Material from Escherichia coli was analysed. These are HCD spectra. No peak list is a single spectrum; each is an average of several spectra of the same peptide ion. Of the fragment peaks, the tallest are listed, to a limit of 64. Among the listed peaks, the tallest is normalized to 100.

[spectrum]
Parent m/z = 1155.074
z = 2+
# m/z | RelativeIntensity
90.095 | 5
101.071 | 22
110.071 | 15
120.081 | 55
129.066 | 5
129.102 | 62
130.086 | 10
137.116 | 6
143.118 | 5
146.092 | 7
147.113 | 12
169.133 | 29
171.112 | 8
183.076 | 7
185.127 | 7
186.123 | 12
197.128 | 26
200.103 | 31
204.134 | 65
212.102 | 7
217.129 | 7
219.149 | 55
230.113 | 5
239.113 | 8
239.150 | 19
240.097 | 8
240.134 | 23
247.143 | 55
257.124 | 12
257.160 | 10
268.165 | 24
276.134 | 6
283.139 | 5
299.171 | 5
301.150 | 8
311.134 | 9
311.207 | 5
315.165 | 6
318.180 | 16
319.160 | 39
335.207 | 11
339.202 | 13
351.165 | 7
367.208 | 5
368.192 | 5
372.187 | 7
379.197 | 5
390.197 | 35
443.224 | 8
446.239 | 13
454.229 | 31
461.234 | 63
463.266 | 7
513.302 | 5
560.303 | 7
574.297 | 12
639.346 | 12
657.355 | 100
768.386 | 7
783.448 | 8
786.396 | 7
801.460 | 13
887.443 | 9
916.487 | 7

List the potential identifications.
FVAQQKVDSSGFQTEPVAADGK (very high)

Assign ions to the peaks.
* 147.113 = y1
* 204.134 = y2
* 319.160 = y3
* 390.197 = y4
* 461.234 = y5
* 560.303 = y6
* 657.355 = y7
* 786.396 = y8
* 887.443 = y9
* 247.143 = b2
* 318.180 = b3
* 446.239 = b4
* 574.297 = b5
* 801.460 = b7
* 916.487 = b8
* 129.102 = y1-H2O
* 130.086 = y1-NH3
* 186.123 = y2-H2O
* 301.150 = y3-H2O
* 372.187 = y4-H2O
* 443.224 = y5-H2O
* 639.346 = y7-H2O
* 768.386 = y8-H2O
* 783.448 = b7-H2O
* 219.149 = a2
* 143.118 = int VA-CO
* 169.133 = int PV-CO
* 171.112 = int VA
* 197.128 = int PV
* 200.103 = int AQ
* 212.102 = int QT-H2O
* 230.113 = int QT
* 257.124 = int QQ
* 257.160 = int QK
* 268.165 = int PVA
* 276.134 = int FQ
* 299.171 = int VAQ
* 339.202 = int PVAA
* 454.229 = int PVAAD
* 101.071 = Q immonium
* 120.081 = F immonium

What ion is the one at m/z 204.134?
Ion y2 is the peak at m/z 204.134: the last 2 residues (GK), charge 1+.